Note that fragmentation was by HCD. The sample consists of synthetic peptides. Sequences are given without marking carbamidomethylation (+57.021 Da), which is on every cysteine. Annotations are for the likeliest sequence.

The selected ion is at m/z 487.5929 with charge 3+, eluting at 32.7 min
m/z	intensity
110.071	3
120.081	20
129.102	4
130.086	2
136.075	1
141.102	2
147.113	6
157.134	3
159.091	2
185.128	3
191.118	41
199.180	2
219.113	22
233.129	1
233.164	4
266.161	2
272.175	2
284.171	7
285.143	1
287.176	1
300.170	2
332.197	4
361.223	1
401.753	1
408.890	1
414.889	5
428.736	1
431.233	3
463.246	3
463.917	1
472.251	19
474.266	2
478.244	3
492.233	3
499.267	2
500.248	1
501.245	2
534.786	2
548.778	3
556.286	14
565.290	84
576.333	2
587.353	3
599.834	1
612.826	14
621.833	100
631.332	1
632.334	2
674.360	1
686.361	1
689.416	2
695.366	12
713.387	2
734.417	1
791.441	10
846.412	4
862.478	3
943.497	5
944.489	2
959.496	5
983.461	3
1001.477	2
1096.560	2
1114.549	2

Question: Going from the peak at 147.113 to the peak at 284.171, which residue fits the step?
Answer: The step is 137.058; histidine (H) has residue mass 137.059 and matches it.

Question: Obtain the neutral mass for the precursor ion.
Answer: First m/z − 1.00728, then × 3: 1459.757 Da.

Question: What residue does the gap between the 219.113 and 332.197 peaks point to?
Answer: Subtraction gives 113.084, which matches the residue mass of leucine or isoleucine (L/I) (113.084).

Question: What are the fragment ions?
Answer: y1 +K (147.113); y2 +H (284.171); y4 +SE (500.248); y7^2+ +SRL (428.736); y8 +S (943.497); y8^2+ (472.251); y9^2+ +W (565.290); y10^2+ +I (621.833); y10^3+ (414.889); y11^2+ +F (695.366); y11^3+ (463.917); b2 +AF (219.113); b3 +I (332.197); y1-18 (129.102); y1-17 (130.086); y2-18 (266.161); y8-18^2+ (463.246); y9-18^2+ (556.286); y10-18^2+ (612.826); y11-18^2+ (686.361); a2 (191.118); int IW-28 (272.175); int IW (300.170); Imm-H (110.071); Imm-F (120.081); Imm-W (159.091)

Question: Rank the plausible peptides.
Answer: AFIWSSRLSEHK
Estimated confidence: almost certain, 99%